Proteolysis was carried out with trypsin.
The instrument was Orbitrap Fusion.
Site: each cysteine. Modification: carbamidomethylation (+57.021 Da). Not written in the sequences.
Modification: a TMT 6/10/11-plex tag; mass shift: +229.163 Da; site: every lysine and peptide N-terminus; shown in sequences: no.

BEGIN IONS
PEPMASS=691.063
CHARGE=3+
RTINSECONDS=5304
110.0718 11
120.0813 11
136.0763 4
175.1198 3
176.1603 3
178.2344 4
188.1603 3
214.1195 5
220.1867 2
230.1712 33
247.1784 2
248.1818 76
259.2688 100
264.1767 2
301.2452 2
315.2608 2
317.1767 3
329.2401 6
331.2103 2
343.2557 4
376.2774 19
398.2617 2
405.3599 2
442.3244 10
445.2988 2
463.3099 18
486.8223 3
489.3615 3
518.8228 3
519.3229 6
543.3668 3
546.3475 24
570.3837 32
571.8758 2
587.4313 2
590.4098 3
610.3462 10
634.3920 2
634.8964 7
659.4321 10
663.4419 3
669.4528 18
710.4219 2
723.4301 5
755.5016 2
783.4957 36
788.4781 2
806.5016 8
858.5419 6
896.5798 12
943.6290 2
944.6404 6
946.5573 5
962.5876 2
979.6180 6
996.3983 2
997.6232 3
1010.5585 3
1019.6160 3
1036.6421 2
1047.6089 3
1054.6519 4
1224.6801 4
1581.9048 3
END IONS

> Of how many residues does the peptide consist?
Residue count: 14.

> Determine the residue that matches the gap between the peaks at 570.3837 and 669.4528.
Gap of 99.0691 observed, consistent with residue mass 99.0684 for valine (V).

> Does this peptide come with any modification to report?
Modified: yes (oxidation on M9 and oxidation on M12).

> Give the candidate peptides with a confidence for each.
#1 VLQVNLTGM(ox)FLM(ox)SK (secure)

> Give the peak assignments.
* 783.50 = b5
* 230.17 = intact tag
* 570.38 = b3
* 546.35 = y3-CH4SO
* 376.28 = y1
* 669.45 = b4
* 463.31 = y2
* 896.58 = b6
* 120.08 = immonium F
* 610.35 = y3
* 659.43 = y4-CH4SO
* 442.32 = b2
* 806.50 = y5-CH4SO
* 979.62 = b7-H2O
* 329.24 = b1
* 723.43 = y4
* 1054.65 = b8
* 997.62 = b7
* 1010.56 = y7-CH4SO
* 755.50 = a5
* 301.25 = a1
* 1036.64 = b8-H2O
* 445.30 = y2-H2O

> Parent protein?
Dihydroanticapsin 7-dehydrogenase (bacC, P39640), residues 107 to 120.